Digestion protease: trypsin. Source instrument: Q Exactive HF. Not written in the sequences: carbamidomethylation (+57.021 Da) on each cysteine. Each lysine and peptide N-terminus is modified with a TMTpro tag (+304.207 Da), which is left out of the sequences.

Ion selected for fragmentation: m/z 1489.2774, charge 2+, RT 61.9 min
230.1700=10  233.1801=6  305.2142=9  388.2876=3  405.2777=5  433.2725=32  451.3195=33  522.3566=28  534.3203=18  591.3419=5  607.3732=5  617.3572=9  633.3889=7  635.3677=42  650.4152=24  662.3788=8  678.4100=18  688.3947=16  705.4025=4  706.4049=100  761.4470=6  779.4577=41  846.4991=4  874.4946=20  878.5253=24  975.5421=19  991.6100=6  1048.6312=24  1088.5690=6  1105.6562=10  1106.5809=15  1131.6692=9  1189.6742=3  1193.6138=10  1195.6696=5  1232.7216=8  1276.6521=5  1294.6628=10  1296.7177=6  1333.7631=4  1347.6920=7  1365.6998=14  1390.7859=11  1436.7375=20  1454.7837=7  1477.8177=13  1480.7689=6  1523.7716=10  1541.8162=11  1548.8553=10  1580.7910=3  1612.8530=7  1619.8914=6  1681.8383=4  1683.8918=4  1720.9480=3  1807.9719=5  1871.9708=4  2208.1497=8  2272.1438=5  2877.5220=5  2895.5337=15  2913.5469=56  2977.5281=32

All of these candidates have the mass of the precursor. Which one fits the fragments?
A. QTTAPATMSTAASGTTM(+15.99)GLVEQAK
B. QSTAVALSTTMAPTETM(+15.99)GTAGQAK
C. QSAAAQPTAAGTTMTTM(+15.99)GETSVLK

QTTAPATMSTAASGTTM(+15.99)GLVEQAK (A).

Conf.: 0.99
Assigned peaks:
mz,ion
706.4049,b_4
635.3677,b_3
779.4577,y_4
451.3195,y_1
2977.5281,precursor
433.2725,b_1
522.3566,y_2
650.4152,y_3
878.5253,y_5
1048.6312,y_7
874.4946,b_6
1436.7375,b_12
975.5421,b_7
534.3203,b_2
678.4100,a_4
688.3947,b_4-H2O
1106.5809,b_8
1365.6998,b_11
1477.8177,y_12-CH4SO
1541.8162,y_12
1390.7859,y_11-CH4SO
1294.6628,b_10
1523.7716,b_13
1193.6138,b_9
1548.8553,y_13-CH4SO
1131.6692,y_8-CH4SO
617.3572,b_3-H2O
305.2142,cleaved tag
2208.1497,y_20-CH4SO
1232.7216,y_9-CH4SO
1454.7837,y_11
633.3889,y_3-NH3
1347.6920,b_11-H2O
1612.8530,y_13
761.4470,y_4-H2O
1088.5690,b_8-H2O
1480.7689,precursor-NH3++
1296.7177,y_9
991.6100,y_6
1619.8914,y_14-CH4SO
1195.6696,y_8
2272.1438,y_20
607.3732,a_3
1276.6521,b_10-H2O
405.2777,a_1
1807.9719,y_16-CH4SO
1681.8383,b_15
1871.9708,y_16
846.4991,a_6
1683.8918,y_14
1333.7631,y_10-CH4SO
1580.7910,b_14
1720.9480,y_15-CH4SO